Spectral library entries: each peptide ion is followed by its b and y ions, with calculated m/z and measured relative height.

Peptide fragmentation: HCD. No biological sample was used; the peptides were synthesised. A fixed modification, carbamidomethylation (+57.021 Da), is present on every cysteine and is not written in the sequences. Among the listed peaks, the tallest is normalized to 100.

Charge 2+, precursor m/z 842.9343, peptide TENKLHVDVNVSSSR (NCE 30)
#1 175.119 | 6 y1
#2 231.098 | 6 b2
#3 345.140 | 6 b3
#4 349.183 | 6 y3
#5 436.215 | 14 y4
#6 473.235 | 14 b4
#7 550.278 | 6 y10++
#8 586.320 | 29 b5
#9 649.326 | 6 y6
#10 670.868 | 6 y12++
#11 723.378 | 14 b6
#12 727.889 | 34 y13++
#13 748.395 | 31 y7
#14 822.447 | 14 b7
#15 863.422 | 37 y8
#16 937.474 | 6 b8
#17 962.490 | 40 y9
#18 1099.549 | 100 y10
#19 1212.633 | 37 y11

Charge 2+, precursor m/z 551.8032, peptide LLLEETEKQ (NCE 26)
#1 147.076 | 12 y1
#2 227.175 | 60 b2
#3 275.171 | 9 y2
#4 340.259 | 6 b3
#5 404.214 | 5 y3
#6 438.719 | 14 y7++
#7 469.302 | 3 b4
#8 495.261 | 2 y8++
#9 505.262 | 10 y4
#10 598.345 | 3 b5
#11 634.304 | 18 y5
#12 763.347 | 39 y6
#13 828.435 | 3 b7
#14 876.431 | 100 y7
#15 956.530 | 4 b8
#16 989.515 | 15 y8

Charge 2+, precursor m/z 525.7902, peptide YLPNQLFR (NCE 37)
#1 175.119 | 12 y1
#2 277.155 | 6 b2
#3 322.187 | 10 y2
#4 387.716 | 18 y6++
#5 435.271 | 9 y3
#6 563.330 | 18 y4
#7 677.373 | 39 y5
#8 774.426 | 100 y6

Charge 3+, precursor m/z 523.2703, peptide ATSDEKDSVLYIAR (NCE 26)
#1 173.092 | 21 b2
#2 175.119 | 5 y1
#3 246.156 | 14 y2
#4 261.655 | 10 y4++
#5 318.197 | 12 y5++
#6 359.240 | 45 y3
#7 417.677 | 3 b8++
#8 504.194 | 3 b5
#9 522.303 | 100 y4
#10 532.809 | 5 y9++
#11 597.330 | 10 y10++
#12 635.388 | 66 y5
#13 654.843 | 7 y11++
#14 698.359 | 96 y12++
#15 734.456 | 3 y6
#16 747.316 | 2 b7
#17 748.883 | 12 y13++
#18 821.488 | 5 y7
#19 834.348 | 23 b8
#20 933.416 | 42 b9
#21 936.515 | 7 y8
#22 1046.500 | 10 b10
#23 1209.563 | 3 b11

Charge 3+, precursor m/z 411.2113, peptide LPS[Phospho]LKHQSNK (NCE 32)
#1 147.113 | 7 y1
#2 211.144 | 3 b2
#3 261.156 | 3 y2
#4 307.156 | 4 y5++
#5 348.188 | 7 y3
#6 371.204 | 4 y6++
#7 427.746 | 3 y7++
#8 476.246 | 100 y4
#9 613.305 | 23 y5
#10 741.400 | 4 y6
#11 854.484 | 2 y7